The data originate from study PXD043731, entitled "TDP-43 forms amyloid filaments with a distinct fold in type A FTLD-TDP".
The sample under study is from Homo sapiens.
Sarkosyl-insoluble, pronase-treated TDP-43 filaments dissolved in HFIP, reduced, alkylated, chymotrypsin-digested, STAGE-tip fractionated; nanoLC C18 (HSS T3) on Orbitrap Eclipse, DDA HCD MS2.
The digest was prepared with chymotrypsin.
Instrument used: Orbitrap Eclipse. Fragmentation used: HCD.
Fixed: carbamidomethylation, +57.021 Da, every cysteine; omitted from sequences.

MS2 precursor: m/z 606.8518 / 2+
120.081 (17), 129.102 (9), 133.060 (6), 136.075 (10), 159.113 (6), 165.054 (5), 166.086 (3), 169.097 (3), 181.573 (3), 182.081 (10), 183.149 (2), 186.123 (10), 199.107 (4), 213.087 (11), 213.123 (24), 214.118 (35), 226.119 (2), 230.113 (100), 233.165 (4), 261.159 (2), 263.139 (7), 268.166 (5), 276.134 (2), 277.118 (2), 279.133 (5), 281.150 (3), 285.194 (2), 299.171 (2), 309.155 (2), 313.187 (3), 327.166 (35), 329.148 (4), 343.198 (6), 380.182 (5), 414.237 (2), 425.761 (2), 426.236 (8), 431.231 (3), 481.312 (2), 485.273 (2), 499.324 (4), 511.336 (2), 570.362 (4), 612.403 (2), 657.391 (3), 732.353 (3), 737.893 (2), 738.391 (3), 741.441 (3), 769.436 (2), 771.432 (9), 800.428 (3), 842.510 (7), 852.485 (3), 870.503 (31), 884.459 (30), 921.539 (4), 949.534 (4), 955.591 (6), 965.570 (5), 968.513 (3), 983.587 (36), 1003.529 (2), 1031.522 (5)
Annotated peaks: y2 = 230.113, b11 = 983.587, int(GGV) = 214.118, b10 = 870.503, y2-NH3 = 213.087, b2 = 186.123, b9 = 771.432, a10 = 842.510, a11 = 955.591, y3 = 343.198, y1 = 133.060, b11-H2O = 965.570, b3-NH3 = 268.166, b6 = 570.362, b5 = 499.324, b10-H2O = 852.485, b2-NH3 = 169.097, b7 = 657.391, b3 = 285.194, b5-H2O = 481.312
Possible sequences:
1) KGVTIASGGVLPN - secure, 99%
Modified residues: none; Formula: C53H93N15O17; Calculated monoisotopic mass: 1211.6874 Da; Intensity explained: 53%; Source protein: Core histone macro-H2A.1 (MACROH2A1, O75367); Position in protein: 96-108; Organism: Homo sapiens; Precursor neutral mass: 1211.689 Da; Cleavage: one end was not made by the enzyme; Stretches of unproven order: K1-G2, T4-I5